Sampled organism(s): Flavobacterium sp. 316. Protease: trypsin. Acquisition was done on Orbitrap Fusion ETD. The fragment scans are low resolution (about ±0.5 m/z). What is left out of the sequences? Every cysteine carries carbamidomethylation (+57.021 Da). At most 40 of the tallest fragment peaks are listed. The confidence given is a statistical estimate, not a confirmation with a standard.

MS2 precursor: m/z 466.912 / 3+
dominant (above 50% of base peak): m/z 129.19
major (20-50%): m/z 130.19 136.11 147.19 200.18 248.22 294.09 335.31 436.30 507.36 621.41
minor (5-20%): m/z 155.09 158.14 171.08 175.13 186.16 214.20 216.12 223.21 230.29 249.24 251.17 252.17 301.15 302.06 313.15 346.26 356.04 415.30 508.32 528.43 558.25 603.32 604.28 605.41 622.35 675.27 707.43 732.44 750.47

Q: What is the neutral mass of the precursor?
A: Neutral mass = 3 × (m/z − 1.00728) = 1397.714 Da.

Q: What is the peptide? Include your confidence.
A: AKIYSSGANATSTK, 99%

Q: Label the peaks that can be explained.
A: 129.19: y1-H2O, 136.11: imm Y, 147.19: y1, 200.18: b2, 248.22: y2, 335.31: y3, 436.30: y4, 507.36: y5, 508.32: y5 iso1, 621.41: y6, 622.35: y6 iso1, 707.43: b7, 732.44: y8-NH3